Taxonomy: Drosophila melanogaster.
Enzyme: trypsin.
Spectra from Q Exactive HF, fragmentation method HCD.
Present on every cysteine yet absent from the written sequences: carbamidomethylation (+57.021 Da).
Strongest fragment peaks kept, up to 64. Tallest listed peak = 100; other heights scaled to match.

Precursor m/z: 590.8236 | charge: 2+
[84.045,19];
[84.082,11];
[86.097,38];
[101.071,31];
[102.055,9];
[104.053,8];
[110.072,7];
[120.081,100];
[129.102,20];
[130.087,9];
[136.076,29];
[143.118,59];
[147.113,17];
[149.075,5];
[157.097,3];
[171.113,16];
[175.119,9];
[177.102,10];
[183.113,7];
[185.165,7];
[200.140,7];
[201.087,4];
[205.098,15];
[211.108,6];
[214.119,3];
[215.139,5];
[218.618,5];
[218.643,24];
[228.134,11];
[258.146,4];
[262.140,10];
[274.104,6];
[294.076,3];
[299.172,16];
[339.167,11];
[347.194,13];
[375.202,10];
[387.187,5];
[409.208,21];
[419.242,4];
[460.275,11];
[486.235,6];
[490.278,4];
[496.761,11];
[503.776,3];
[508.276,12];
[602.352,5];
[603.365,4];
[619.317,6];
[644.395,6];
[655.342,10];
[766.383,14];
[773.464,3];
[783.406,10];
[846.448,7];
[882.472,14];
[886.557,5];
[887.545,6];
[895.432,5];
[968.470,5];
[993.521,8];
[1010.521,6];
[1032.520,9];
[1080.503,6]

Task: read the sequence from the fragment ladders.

Precursor m/z 590.8236, charge 2+, neutral mass 1179.633 Da.

y series from the C-terminal end, starting value H2O + H+ (19.018):
y1 147.113: +128.095 = K
y2 262.140: +115.027 = D
y3 409.208: +147.068 = F
y4 508.276: +99.068 = V
y5 655.342: +147.066 = F
y6 783.406: +128.064 = Q
y7 882.472: +99.066 = V
Spacing between the final y ion and MH+: 298.17 = an unread stretch

b series, N-terminal residue first, counted from a proton (1.007):
b2 171.113: +170.106 = tentatively A + V, or G + L/I, order unknown
b3 299.172: +128.059 = Q

From these steps alone: [170.106 Da]QVQFVFDK.

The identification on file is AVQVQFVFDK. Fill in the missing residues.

The gap of 170.106 is AV, calculated 170.106.
The peptide's calculated mass is 1179.629 Da.

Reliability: 0.99
Assignments: [(84.045, "immonium Q-NH3"), (84.082, "immonium K-NH3"), (101.071, "immonium Q"), (120.081, "immonium F"), (129.102, "y1-H2O"), (130.087, "y1-NH3"), (143.118, "a2"), (147.113, "y1"), (171.113, "b2"), (200.140, "int(VQ-CO)"), (228.134, "int(VQ)"), (262.140, "y2"), (299.172, "b3"), (375.202, "int(VQF)"), (409.208, "y3"), (496.761, "y8-H2O++"), (508.276, "y4"), (655.342, "y5"), (766.383, "y6-NH3"), (783.406, "y6"), (882.472, "y7")]
Likely interfering peptide: VGGAEFEALMR [z=2] - b2 157.097, y1 175.119, b3 214.119, y3 419.242, y4 490.278, y7 895.432